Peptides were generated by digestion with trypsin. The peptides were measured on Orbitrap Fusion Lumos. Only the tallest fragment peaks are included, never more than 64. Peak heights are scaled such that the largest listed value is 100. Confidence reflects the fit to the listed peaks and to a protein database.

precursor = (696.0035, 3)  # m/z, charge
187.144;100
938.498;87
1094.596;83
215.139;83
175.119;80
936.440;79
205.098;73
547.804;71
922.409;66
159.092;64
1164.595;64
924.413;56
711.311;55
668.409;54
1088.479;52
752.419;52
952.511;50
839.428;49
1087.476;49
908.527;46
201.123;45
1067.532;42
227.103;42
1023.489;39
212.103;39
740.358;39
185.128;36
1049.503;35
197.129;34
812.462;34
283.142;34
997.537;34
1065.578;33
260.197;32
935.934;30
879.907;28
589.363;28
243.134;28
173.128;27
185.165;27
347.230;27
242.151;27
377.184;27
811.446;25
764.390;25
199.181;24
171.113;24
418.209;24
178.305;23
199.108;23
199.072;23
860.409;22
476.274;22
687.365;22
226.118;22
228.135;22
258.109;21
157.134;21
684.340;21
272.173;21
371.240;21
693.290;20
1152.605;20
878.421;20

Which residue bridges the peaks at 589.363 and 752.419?
Between the peaks lies a gap of 163.056, matching tyrosine (Y), for which the residue mass is 163.063.

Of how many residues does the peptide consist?
18 residues long.

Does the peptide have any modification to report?
No, none to report.

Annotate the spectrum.
mz,ion
260.197,y2 +LK
347.230,y3 +S
476.274,y4 +E
589.363,y5 +L
752.419,y6 +Y
938.498,y7 +W
1067.532,y8 +E
1164.595,y9 +P
201.123,b2 +LS
711.311,b7
922.409,b9 +PN
693.290,b7-H2O
173.128,a2
159.092,W immonium

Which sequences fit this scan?
LSHDNSGPNPEWYLESLK 99%